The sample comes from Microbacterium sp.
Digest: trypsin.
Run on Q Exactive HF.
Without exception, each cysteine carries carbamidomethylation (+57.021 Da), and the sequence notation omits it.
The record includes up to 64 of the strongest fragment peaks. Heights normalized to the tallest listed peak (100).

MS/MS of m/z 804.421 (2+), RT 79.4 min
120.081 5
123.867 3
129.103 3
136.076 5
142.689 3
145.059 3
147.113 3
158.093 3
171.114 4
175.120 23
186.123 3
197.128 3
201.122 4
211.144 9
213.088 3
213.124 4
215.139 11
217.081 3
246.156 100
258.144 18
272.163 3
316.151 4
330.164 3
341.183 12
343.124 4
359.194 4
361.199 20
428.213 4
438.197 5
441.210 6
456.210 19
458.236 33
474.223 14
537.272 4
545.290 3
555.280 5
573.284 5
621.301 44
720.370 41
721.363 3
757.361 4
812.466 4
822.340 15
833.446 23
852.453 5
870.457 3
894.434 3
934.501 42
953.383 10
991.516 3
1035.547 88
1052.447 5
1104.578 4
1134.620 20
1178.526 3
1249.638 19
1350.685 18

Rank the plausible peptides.
SGLTDVTTLVYPDAR (99%)

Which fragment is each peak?
175.120 [y1], 246.156 [y2], 458.236 [y4], 621.301 [y5], 720.370 [y6], 833.446 [y7], 934.501 [y8], 1035.547 [y9], 1134.620 [y10], 1249.638 [y11], 1350.685 [y12], 145.059 [b2], 258.144 [b3], 359.194 [b4], 474.223 [b5], 573.284 [b6], 158.093 [y1-NH3], 441.210 [y4-NH3], 341.183 [b4-H2O], 456.210 [b5-H2O], 555.280 [b6-H2O], 757.361 [b8-H2O], 870.457 [b9-H2O], 545.290 [a6], 171.114 [internal-GL], 197.128 [internal-LT-H2O], 201.122 [internal-VT], 213.088 [internal-PD], 215.139 [internal-LT], 217.081 [internal-TD], 272.163 [internal-GLT], 316.151 [internal-TDV], 330.164 [internal-LTD], 136.076 [immonium Y]
Likely co-fragmented peptide: TEPLHSSAAPLVGVVMGSDSDWR/3 at m/z 804.39, with 361.199 [y2], 822.340 [y7], 894.434 [b9], 953.383 [y8], 1052.447 [y9]